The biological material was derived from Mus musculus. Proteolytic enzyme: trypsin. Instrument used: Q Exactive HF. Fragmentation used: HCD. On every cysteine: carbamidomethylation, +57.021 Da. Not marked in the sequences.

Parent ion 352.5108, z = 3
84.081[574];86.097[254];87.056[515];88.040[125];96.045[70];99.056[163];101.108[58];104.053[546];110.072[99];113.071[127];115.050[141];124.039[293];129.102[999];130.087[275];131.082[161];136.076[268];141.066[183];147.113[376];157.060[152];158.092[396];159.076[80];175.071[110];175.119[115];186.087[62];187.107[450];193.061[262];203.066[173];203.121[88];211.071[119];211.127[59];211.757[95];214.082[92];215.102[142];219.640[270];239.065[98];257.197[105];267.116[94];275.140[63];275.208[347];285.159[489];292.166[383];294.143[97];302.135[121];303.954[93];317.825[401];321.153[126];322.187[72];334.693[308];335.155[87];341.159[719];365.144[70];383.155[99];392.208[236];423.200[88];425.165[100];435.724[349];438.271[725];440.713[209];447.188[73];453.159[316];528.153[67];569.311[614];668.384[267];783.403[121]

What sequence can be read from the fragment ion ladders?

Precursor: m/z 352.5108; charge: 3+; neutral mass: 1054.511 Da.

y ladder as read from the C-terminus, with water plus a proton (19.018) as the base:
y1 147.113: +128.095 = K
y2 275.208: +128.095 = K
y3 438.271: +163.063 = Y
y4 569.311: +131.040 = M
y5 668.384: +99.073 = V
y6 783.403: +115.019 = D
Subtracting the last y ion from MH+: 272.11 = a gap of unknown composition

The steps fix {272.11}DVMYKK, where a mass stands for residues that they leave open.

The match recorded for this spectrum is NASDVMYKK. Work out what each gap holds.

272.11: NAS, 272.112 by calculation
Peptide mass: 1054.512 Da (calculated).

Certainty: confident, 99%
Interpreted peaks:
84.081	Imm-K-NH3
87.056	a1
88.040	Imm-D
101.108	Imm-K
104.053	Imm-M
129.102	y1-H2O
130.087	y1-NH3
131.082	int. AS-CO
136.076	Imm-Y
141.066	int. AS-H2O
147.113	y1
158.092	a2
159.076	int. AS
175.071	int. SD-CO
186.087	b2
187.107	int. DV-CO
203.066	int. SD
211.127	y3-NH3++
215.102	int. DV
219.640	y3++
257.197	y2-H2O
275.208	y2
285.159	y4++
292.166	int. YK
302.135	int. SDV
334.693	y5++
392.208	y6++
435.724	y7++
438.271	y3
569.311	y4
668.384	y5
783.403	y6